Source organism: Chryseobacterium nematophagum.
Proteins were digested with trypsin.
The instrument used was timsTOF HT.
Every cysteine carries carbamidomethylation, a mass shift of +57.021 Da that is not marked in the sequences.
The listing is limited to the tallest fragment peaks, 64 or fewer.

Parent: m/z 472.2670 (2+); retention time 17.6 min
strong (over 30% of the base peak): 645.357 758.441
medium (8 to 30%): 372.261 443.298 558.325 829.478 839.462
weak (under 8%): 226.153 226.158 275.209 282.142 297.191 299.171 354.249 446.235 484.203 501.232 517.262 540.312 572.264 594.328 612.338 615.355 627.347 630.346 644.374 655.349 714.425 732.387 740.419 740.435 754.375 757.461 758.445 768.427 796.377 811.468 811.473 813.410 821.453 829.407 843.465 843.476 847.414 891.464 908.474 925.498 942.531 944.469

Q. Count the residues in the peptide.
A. 9 amino acid residues.

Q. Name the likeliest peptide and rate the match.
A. NALSN(+0.98)APKK (confidence 0.99)

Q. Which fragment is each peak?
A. 275.209 -> y2; 372.261 -> y3; 443.298 -> y4; 558.325 -> y5; 645.357 -> y6; 758.441 -> y7; 829.478 -> y8; 299.171 -> b3; 501.232 -> b5; 572.264 -> b6; 354.249 -> y3-H2O; 627.347 -> y6-H2O; 740.435 -> y7-H2O; 811.468 -> y8-H2O; 282.142 -> b3-NH3; 484.203 -> b5-NH3; 297.191 -> int(APK)

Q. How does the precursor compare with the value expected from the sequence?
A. Calculated m/z: 472.2640; error: +6.4 ppm.

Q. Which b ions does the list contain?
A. b3, b5 and b6.